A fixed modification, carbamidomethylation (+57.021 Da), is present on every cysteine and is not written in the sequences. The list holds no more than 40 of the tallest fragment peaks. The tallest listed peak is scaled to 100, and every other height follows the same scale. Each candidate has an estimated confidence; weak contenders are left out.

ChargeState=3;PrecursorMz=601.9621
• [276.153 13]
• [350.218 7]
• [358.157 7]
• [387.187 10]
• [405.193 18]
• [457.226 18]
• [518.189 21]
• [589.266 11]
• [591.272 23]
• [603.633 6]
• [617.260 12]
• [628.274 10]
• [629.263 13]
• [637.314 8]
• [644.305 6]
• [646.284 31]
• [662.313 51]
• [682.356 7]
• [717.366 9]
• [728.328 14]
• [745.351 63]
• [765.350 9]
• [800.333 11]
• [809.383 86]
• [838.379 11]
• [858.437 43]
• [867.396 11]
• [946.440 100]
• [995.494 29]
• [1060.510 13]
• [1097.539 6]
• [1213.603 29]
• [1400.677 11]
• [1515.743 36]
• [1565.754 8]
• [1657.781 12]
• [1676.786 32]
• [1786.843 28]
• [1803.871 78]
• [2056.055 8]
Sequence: KCIEDVIHFAWEEK 99%
Mods: only the fixed ones; Molecular formula: C82H122N20O24S; Mass error: -0.9 ppm; From protein: Alanine aminotransferase 2 (Gpt2, Q8BGT5); Measured neutral mass: 1802.864 Da; Order not shown by the fragments: I3-E4
Marked peaks:
• [276.153 13] y2
• [350.218 7] int. VIH
• [358.157 7] int. IED
• [387.187 10] y3-H2O
• [405.193 18] y3
• [457.226 18] int. IEDV
• [518.189 21] int. CIED
• [589.266 11] n/a
• [591.272 23] y4
• [603.633 6] n/a
• [617.260 12] n/a
• [628.274 10] b5-H2O
• [629.263 13] b5-NH3
• [637.314 8] y10++
• [644.305 6] y5-H2O
• [646.284 31] b5
• [662.313 51] y5
• [682.356 7] n/a
• [717.366 9] n/a
• [728.328 14] b6-NH3
• [745.351 63] b6
• [765.350 9] n/a
• [800.333 11] n/a
• [809.383 86] y6
• [838.379 11] y13++
• [858.437 43] b7
• [867.396 11] n/a
• [946.440 100] y7
• [995.494 29] b8
• [1060.510 13] n/a
• [1097.539 6] n/a
• [1213.603 29] b10
• [1400.677 11] n/a
• [1515.743 36] y12
• [1565.754 8] n/a
• [1657.781 12] b13
• [1676.786 32] n/a
• [1786.843 28] n/a
• [1803.871 78] precursor
• [2056.055 8] n/a

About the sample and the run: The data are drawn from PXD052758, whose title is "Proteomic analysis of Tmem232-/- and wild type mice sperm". The biological material was derived from Mus musculus. Recorded for this sample: material: sperm from caudal epididymis; time: 8 weeks old; multiplexed genotypes: Tmem232 knockout and wild type. The enzyme used for digestion was trypsin. Spectrometer: timsTOF Pro. Multiply charged fragments may be listed at their singly charged m/z, since the data were charge-deconvoluted.